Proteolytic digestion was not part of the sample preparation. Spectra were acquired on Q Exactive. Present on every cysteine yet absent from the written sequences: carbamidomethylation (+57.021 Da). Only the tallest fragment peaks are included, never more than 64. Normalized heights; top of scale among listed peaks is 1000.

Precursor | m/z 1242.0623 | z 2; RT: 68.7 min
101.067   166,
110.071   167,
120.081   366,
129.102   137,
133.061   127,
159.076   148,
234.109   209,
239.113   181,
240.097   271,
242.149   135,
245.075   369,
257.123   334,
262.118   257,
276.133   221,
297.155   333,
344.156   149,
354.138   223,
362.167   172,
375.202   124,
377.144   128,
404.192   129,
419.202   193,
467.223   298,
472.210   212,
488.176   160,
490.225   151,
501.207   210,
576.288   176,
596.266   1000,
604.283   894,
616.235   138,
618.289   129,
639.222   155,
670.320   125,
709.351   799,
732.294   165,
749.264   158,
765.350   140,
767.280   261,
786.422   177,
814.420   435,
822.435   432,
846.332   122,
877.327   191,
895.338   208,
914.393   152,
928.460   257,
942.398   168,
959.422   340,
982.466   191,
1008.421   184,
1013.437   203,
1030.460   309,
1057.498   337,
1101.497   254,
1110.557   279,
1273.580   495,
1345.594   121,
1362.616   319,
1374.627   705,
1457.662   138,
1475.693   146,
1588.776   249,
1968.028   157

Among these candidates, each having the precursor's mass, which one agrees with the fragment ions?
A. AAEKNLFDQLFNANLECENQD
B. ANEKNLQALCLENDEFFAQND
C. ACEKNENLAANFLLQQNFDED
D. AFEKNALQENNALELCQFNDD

ACEKNENLAANFLLQQNFDED, candidate C. Matched b and y ions per candidate: 0 for A, 0 for B, 12 for C and 0 for D.

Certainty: 0.99
Fragment annotation: 639.22: y5; 767.28: y6; 895.34: y7; 1008.42: y8; 732.29: b6; 846.33: b7; 959.42: b8; 1030.46: b9; 1101.50: b10; 1362.62: b12; 1475.69: b13; 1588.78: b14; 245.08: y2-H2O; 749.26: y6-H2O; 877.33: y7-H2O; 942.40: b8-NH3; 1013.44: b9-NH3; 1345.59: b12-NH3; 1457.66: b13-H2O; 257.12: internal AAN; 375.20: internal NFL; 377.14: internal NFD; 404.19: internal AANF; 120.08: immonium F